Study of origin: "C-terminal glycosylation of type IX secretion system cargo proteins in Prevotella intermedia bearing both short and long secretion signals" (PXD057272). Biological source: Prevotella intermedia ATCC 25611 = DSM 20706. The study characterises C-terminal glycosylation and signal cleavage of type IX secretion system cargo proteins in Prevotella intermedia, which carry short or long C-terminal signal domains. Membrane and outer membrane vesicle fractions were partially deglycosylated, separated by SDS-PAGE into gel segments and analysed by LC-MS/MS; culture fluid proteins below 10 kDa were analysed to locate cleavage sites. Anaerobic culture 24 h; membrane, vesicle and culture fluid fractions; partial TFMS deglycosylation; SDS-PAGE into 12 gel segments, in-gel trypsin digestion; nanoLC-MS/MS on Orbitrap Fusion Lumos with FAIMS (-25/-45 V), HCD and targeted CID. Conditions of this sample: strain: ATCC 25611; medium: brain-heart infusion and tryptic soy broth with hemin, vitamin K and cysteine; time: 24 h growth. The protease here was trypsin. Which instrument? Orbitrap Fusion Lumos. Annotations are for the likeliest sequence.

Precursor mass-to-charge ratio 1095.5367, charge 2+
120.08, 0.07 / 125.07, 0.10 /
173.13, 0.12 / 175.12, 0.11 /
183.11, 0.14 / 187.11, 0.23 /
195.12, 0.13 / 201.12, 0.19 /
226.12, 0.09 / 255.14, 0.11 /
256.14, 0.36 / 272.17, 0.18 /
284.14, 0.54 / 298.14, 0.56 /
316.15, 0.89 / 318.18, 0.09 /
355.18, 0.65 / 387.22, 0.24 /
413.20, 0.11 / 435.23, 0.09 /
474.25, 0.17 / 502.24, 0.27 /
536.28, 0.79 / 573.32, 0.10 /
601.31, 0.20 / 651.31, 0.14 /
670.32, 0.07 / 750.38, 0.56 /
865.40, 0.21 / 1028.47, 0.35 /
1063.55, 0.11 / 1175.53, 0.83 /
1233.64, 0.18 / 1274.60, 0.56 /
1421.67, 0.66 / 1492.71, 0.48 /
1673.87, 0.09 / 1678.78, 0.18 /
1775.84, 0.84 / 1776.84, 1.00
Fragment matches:
  175.12 y1 +R
  272.17 y2 +P
  435.23 y3 +Y
  536.28 y4 +T
  651.31 y5 +D
  750.38 y6 +V
  865.40 y7 +D
  1028.47 y8 +Y
  1175.53 y9 +F
  1274.60 y10 +V
  1421.67 y11 +F
  1492.71 y12 +A
  1678.78 y13 +W
  1775.84 y14 +P
  201.12 b2 +VT
  316.15 b3 +D
  255.14 y2-NH3
  183.11 b2-H2O
  298.14 b3-H2O
  173.13 a2
  256.14 internal-PW-CO
  284.14 internal-PW
  318.18 internal-AFV
  355.18 internal-PWA
  413.20 internal-TDVP
  502.24 internal-PWAF
  601.31 internal-PWAFV
  120.08 immonium F
  1776.84 y14 13C
Rank 1: VTDVPWAFVFYDVDTYPR
ID confidence: good, 90%
Competing matches: -
Chemical formula: C106H144N22O29; Calculated monoisotopic mass: 2189.0470 Da; Mass error: +5.4 ppm; Share of listed intensity explained: 88%; Bonds covered: 16 of 17; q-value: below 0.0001; Organism: Prevotella intermedia